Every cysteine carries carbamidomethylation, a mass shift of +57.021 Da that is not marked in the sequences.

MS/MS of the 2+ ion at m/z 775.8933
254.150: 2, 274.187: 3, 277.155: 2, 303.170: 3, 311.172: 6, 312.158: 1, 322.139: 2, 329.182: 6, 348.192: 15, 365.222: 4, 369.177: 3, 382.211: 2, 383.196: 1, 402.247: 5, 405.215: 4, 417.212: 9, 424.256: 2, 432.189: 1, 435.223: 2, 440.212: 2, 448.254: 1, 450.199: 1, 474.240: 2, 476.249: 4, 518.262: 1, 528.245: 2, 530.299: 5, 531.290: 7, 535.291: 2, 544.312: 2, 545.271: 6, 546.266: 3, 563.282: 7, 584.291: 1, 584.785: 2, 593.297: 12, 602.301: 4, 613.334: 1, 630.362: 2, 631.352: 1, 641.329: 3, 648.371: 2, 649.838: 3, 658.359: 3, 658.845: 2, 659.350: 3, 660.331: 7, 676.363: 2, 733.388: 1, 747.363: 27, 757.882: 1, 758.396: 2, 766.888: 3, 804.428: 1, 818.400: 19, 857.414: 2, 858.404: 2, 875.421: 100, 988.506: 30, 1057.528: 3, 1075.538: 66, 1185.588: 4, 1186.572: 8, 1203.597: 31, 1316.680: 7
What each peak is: 875.421 [y8]; 1075.538 [y10]; 1203.597 [y11]; 988.506 [y9]; 747.363 [y6]; 818.400 [y7]; 348.192 [b3]; 593.297 [y11-H2O 2+]; 1186.572 [y11-NH3]; 531.290 [y4]; 563.282 [b5]; 1316.680 [y12]; 660.331 [y5]; 545.271 [b5-H2O]; 329.182 [IQS internal]; 311.172 [IQS-H2O internal]; 402.247 [y3]; 476.249 [b4]; 405.215 [YIQ internal]; 602.301 [y11 2+]; 1185.588 [y11-H2O]; 274.187 [y2]; 658.359 [b6-H2O]; 1057.528 [y10-H2O]; 659.350 [y12 2+ M+1]; 649.838 [y12-H2O 2+]; 766.888 [precursor-H2O 2+]; 676.363 [b6]; 277.155 [YI internal]; 648.371 [a6]; 658.845 [y12 2+]; 535.291 [a5]; 857.414 [y8-H2O]; 804.428 [b8]; 733.388 [b7]; 448.254 [a4]
Ranked matches:
1. AYIQSLGASEEQVR [0.99]
Calculated monoisotopic mass: 1549.7736 Da
Precursor mass error: -1.0 ppm
Bonds covered: 11 of 13
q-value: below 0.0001
Protein's organism: Myxococcus xanthus
Observed mass: 1549.772 Da

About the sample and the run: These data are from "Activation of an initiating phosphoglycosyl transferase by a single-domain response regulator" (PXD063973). Sample species: Myxococcus xanthus DK 1622. Proteolysis: trypsin. Fragmentation by HCD; spectra measured on Orbitrap Exploris 480.